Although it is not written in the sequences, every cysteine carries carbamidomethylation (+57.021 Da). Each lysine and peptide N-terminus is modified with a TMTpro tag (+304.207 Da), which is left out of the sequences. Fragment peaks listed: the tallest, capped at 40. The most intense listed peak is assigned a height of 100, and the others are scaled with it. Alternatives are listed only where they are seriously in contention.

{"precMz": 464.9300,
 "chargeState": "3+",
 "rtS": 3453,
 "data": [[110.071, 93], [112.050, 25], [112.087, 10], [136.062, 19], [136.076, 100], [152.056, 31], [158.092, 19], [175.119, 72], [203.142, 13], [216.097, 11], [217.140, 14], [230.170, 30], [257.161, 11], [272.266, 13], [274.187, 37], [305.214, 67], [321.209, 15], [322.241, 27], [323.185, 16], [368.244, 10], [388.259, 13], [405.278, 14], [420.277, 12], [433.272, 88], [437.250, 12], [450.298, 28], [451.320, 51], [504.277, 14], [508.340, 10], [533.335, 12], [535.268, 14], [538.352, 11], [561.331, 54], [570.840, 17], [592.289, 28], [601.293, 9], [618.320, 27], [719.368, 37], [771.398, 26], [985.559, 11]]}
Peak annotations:
175.12,y1
274.19,y2
504.28,y4
618.32,y5
719.37,y6
433.27,b1
561.33,b2
158.09,y1-17
257.16,y2-17
601.29,y5-17
405.28,a1
533.34,a2
112.09,Imm-R-17
305.21,intact tag
Peptide: QQLTNTEVR
Match confidence: 99%
PTMs: only the fixed ones
Formula: C52[13C]7H102N16[15N]2O20
Theoretical neutral mass: 1391.7693 Da
Explained intensity: 42%
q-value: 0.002
Residues the ladder does not order: T6-E7

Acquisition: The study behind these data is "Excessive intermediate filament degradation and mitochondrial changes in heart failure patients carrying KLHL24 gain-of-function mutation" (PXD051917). Taxonomy: Homo sapiens. Digestion: trypsin. The fragmentation method was HCD, and the measurements were made on Orbitrap Exploris 480.